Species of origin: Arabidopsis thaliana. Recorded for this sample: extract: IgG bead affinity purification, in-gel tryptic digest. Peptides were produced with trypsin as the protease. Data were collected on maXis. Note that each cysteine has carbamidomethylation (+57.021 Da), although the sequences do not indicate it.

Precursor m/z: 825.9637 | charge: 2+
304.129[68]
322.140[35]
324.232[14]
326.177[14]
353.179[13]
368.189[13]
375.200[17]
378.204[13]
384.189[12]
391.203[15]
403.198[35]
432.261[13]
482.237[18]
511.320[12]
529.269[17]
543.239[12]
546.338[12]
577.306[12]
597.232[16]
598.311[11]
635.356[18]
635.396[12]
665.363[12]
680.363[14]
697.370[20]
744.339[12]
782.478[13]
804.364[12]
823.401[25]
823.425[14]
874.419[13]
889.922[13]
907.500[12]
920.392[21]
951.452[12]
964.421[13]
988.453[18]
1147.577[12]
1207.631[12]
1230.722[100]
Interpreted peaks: 432.261 -> y4, 907.500 -> y8, 1230.722 -> y11 +PLI, 322.140 -> b3 +SFS, 304.129 -> b3-H2O, 403.198 -> b4-H2O, 375.200 -> internal-QVF
Candidate: SFSVPLIQVFTSAVR, highly likely, 90%
Chemical formula: C77H123N19O21 | Mass error: -0.8 ppm | Intensity explained: 37% | Backbone bonds with an ion: 4 of 14 | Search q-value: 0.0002